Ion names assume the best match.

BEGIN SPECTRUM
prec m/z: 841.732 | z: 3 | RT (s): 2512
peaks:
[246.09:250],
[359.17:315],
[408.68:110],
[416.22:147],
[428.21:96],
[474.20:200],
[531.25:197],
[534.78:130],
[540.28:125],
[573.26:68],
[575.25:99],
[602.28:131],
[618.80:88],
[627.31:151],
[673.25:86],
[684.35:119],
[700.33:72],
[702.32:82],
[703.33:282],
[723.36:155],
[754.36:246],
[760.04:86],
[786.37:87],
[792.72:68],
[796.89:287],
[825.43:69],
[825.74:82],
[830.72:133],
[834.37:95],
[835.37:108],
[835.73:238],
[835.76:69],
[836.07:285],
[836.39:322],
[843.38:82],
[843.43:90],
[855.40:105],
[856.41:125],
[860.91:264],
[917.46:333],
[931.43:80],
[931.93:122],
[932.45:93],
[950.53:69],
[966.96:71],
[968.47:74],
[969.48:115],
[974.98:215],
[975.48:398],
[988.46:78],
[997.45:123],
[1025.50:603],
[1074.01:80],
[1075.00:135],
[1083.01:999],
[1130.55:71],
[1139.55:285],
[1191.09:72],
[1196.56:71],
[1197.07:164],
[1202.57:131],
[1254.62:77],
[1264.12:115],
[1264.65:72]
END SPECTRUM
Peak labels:
540.28: y4
723.36: y12++
796.89: y13++
860.91: y14++
917.46: y15++
974.98: y16++
1025.50: y17++
1083.01: y18++
1139.55: y19++
760.04: y19+++
1196.56: y20++
246.09: b2
359.17: b3
474.20: b4
575.25: b5
931.43: b8
1074.01: b18++
1130.55: y19-H2O++
673.25: b6-NH3
835.73: precursor-H2O+++
836.07: precursor-NH3+++
975.48: y16++ isotope
1197.07: y20++ isotope
Proposed sequence: MNIDTDLQFAYTEGIRDYMVK, probability 99%
Modified residues: none
Elemental formula: C111H171N27O36S2
Monoisotopic mass: 2522.1821 Da
Bonds covered: 11 of 20
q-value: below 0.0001
Probable second peptide in the scan: VIHDNFEIVEGLMTTVHATTSTQMTADGPSR, 4+, precursor 840.40. Ions: y4 416.22, y5 531.25, y6 602.28, y7 703.33, y8 834.37, b7 855.40

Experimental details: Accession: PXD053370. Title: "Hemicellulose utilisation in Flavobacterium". Sample species: Flavobacterium sp. F52. Conditions of this sample: strain: DSM2064 (UW101); material: whole cells; medium: minimal A medium with xyloglucan. Enzyme: trypsin. The mass spectrometer was Orbitrap Fusion.